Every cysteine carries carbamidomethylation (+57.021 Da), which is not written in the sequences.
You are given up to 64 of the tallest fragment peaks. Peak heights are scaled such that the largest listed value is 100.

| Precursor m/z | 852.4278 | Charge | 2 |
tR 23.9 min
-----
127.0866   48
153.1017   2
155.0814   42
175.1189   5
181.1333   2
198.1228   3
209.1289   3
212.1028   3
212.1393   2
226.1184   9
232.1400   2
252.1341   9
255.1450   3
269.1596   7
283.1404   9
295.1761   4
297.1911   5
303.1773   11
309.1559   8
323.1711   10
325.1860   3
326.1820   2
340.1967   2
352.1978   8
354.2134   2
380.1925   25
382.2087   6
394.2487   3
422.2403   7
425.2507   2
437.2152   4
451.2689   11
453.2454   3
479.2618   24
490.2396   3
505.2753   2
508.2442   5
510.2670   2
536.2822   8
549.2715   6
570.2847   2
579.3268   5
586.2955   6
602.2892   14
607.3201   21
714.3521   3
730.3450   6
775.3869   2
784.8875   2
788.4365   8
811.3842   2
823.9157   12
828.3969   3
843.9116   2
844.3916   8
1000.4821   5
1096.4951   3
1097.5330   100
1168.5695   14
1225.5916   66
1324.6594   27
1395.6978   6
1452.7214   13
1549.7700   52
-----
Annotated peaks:
175.1189 y_1
232.1400 y_2
303.1773 y_3
602.2892 y_6
730.3450 y_8
844.3916 y_9
1000.4821 y_11
1097.5330 y_12
549.2715 y_12++
1168.5695 y_13
1225.5916 y_14
1324.6594 y_15
1395.6978 y_16
1452.7214 y_17
1549.7700 y_18
775.3869 y_18++
823.9157 y_19++
155.0814 b_2
252.1341 b_3
309.1559 b_4
380.1925 b_5
479.2618 b_6
536.2822 b_7
607.3201 b_8
127.0866 a_2
352.1978 a_5
451.2689 a_6
579.3268 a_8
843.9116 precursor-NH3++
226.1184 int. PGA
283.1404 int. GAPG
323.1711 int. PPGA
325.1860 int. PGAV
382.2087 int. PGAVG
422.2403 int. PPGAV
453.2454 int. PGAVGA
Sequences that fit:
#1 GPPGAVGAPGVNGAP[Oxidation]GEAGR (favoured, 70%)
#2 something unlisted (outside chance, 30%)
Observed mass: 1702.841 Da

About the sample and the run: The sample was prepared from Canis lupus familiaris. The sample: strain: adipose-derived mesenchymal stem cells; material: secretome (conditioned culture medium); health: healthy donor; medium: serum-free DMEM low glucose, 48 h; extract: TCA/deoxycholate protein precipitation, trypsin digest. Digest: trypsin. The mass spectrometer used for acquisition was Q Exactive Plus.